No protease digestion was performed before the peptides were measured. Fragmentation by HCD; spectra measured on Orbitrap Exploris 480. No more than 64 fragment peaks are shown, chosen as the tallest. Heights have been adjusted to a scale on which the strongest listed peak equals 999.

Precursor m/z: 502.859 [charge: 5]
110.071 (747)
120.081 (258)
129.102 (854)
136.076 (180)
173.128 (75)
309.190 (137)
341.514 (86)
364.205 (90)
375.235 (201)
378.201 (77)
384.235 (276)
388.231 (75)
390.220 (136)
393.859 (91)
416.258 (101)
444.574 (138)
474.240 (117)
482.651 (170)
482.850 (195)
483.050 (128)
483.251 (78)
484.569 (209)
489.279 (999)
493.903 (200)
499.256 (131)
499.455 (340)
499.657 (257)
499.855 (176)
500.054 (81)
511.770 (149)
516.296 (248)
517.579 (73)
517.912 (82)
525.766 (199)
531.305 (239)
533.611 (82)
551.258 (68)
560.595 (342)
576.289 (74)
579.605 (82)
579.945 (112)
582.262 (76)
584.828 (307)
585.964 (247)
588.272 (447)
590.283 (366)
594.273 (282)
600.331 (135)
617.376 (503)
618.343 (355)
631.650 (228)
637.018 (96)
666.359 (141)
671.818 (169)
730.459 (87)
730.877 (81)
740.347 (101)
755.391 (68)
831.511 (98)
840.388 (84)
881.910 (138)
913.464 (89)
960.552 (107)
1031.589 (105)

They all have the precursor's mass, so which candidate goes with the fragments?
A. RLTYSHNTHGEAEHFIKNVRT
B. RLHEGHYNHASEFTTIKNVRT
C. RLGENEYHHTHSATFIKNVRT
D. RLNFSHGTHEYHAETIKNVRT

D = RLNFSHGTHEYHAETIKNVRT.

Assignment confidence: confident, 99%
Fragment matches:
110.071	imm. H
120.081	imm. F
136.076	imm. Y
309.190	y5^2+
375.235	y3
378.201	b6^2+
384.235	b3
390.220	y10^3+
393.859	b10^3+
416.258	y7^2+
444.574	y11^3+
489.279	y4
493.903	b12^3+
499.256	prec-18^5+
499.455	prec-17^5+
499.657	prec-17^5+ M+1
499.855	prec-17^5+ M+2
500.054	prec-17^5+ M+3
516.296	y9^2+
517.579	b13^3+
517.912	b13^3+ M+1
525.766	b9^2+
531.305	b4
560.595	b14^3+
584.828	y10^2+
585.964	y15^3+
590.283	b10^2+
594.273	b15^3+
600.331	b5-18
617.376	y5
618.343	b5
631.650	y16^3+
666.359	y11^2+
671.818	b11^2+
730.459	y6
730.877	y12^2+
740.347	b12^2+
755.391	b6
831.511	y7
840.388	b14^2+
881.910	b15-18^2+
913.464	b8
960.552	y8
1031.589	y9